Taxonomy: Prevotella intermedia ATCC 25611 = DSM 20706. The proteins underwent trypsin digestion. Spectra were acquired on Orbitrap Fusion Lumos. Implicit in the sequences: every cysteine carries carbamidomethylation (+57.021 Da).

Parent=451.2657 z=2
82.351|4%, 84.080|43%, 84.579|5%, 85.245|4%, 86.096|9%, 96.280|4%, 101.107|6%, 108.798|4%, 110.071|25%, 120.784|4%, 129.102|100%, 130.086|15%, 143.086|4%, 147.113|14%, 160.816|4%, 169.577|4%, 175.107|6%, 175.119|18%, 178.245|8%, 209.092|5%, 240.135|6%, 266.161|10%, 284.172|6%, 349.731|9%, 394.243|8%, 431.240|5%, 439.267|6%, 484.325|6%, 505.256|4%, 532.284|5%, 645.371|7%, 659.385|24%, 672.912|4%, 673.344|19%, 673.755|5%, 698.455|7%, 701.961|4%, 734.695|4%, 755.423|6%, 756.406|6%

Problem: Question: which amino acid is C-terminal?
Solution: Lysine, written K.

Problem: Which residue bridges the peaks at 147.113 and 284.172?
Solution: Subtraction gives 137.059, which matches the residue mass of histidine (H) (137.059).

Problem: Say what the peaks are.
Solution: 147.11 y1 +K | 284.17 y2 +H | 431.24 y3 +F | 532.28 y4 +T | 645.37 y5 +L | 755.42 b6 | 129.10 y1-H2O | 130.09 y1-NH3 | 266.16 y2-H2O | 756.41 y6-NH3 | 240.14 b2-NH3 | 101.11 a1 | 84.08 imm K-NH3 | 86.10 imm L/I | 110.07 imm H

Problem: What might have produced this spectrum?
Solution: KQLTFHK - 99%

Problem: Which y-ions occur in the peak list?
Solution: y1, y2, y3, y4 and y5.

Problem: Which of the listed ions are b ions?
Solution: b6.

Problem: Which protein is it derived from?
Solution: Tricorn protease homolog (CUB97_03705, A0A2M8M8C2), residues 249 to 255; it is shared, with other genes numbering 13.

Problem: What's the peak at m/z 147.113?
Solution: What appears at m/z 147.113 is y1, namely the last residue (K), charge 1+.